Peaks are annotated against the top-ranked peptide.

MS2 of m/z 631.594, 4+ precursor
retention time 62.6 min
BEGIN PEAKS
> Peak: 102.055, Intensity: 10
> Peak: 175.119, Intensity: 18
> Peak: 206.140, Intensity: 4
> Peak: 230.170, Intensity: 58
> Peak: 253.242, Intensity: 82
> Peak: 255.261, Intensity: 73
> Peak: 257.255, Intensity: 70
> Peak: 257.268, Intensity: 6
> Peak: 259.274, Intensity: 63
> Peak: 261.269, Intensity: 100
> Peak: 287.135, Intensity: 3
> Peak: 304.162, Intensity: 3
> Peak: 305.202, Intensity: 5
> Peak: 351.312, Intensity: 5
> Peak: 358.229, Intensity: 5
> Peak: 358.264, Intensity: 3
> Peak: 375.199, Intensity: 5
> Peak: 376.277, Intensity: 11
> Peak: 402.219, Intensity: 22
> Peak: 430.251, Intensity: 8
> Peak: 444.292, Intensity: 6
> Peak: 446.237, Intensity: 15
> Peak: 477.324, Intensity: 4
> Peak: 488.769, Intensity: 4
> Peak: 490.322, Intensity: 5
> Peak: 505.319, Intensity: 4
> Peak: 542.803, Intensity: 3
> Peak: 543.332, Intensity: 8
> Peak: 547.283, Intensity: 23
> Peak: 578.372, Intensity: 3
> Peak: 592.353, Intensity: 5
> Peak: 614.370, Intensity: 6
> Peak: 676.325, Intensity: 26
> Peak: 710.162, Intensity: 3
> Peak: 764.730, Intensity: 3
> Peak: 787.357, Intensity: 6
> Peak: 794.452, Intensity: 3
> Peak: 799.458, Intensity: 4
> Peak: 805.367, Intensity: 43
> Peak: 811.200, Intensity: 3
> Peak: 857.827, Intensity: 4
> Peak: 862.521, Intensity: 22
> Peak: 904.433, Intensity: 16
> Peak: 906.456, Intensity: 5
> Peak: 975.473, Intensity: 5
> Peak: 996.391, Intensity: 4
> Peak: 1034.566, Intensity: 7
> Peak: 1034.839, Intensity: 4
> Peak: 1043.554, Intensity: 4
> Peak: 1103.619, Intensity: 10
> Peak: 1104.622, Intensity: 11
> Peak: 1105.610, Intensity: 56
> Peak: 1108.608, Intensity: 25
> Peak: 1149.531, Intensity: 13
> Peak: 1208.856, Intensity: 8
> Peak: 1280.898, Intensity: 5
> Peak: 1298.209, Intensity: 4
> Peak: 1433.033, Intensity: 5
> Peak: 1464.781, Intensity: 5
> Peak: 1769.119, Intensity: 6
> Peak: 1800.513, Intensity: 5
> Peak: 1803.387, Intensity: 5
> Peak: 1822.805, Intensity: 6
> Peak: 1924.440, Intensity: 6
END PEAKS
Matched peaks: 175.12 y_1; 304.16 y_2; 375.20 y_3; 446.24 y_4; 547.28 y_5; 676.33 y_6; 805.37 y_7; 904.43 y_8; 975.47 y_9; 1149.53 y_11; 287.14 y_2-NH3; 787.36 y_7-H2O; 102.06 imm(E); 230.17 cleaved tag
Assignment: [TMT6plex]-GK[TMT6plex]K[TMT6plex]EEDSSAVEETAAER, very strong, 99%
Modified residues: a TMT 6/10/11-plex tag on the N-terminus, a TMT 6/10/11-plex tag on K2 and a TMT 6/10/11-plex tag on K3
Calculated mass: 2522.3433 Da
Matched intensity: 25%
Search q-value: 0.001
Protein match: SH3 domain-binding glutamic acid-rich protein (MGAL_10B067948, A0A8B6E8T3)
Location: 375-391
Species: Mytilus galloprovincialis

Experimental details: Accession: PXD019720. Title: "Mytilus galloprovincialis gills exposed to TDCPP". organism=Mytilus galloprovincialis. The sample: run type: fraction series; material: gills; mixed conditions: control, solvent control (acetone) and TDCPP 10 µg/L at 7 and 28 days; extract: high pH reversed-phase peptide fraction; fraction: fraction 3. Proteolytic enzyme: trypsin. Data acquired on LTQ Orbitrap Elite.